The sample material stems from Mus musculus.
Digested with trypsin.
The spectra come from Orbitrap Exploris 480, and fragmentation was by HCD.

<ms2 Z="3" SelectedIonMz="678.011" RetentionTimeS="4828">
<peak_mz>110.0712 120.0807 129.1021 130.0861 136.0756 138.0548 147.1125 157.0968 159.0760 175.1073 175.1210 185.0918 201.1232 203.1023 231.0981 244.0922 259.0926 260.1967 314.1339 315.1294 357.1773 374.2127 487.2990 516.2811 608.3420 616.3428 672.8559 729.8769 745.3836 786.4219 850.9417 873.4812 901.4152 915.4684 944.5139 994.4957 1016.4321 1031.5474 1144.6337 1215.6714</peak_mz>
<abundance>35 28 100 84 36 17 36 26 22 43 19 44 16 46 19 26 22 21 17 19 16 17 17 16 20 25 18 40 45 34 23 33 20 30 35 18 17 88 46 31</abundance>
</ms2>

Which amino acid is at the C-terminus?
R (arginine).

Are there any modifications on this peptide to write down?
No reportable modification.

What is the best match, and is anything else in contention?
TTEELNEALSAKEEIAQR
Match probability: 0.99

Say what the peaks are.
int. SA 159.0760
a2 175.1073
y1 175.1210
b2-H2O 185.0918
int. LS 201.1232
b2 203.1023
int. TE 231.0981
int. NE 244.0922
int. EE 259.0926
b3-H2O 314.1339
int. NEA 315.1294
int. ELN 357.1773
y3 374.2127
y4 487.2990
y9++ 516.2811
y11++ 608.3420
y5 616.3428
y12++ 672.8559
y13++ 729.8769
y6 745.3836
y14++ 786.4219
y15++ 850.9417
y7 873.4812
y16++ 915.4684
y8 944.5139
y9 1031.5474
y10 1144.6337
y11 1215.6714

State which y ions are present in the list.
y1, y3, y4, y5, y6, y7, y8, y9, y10, y11, y12, y13, y14, y15 and y16.

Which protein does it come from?
Protein Hook homolog 3 (Hook3, Q8BUK6), residues 181 to 198.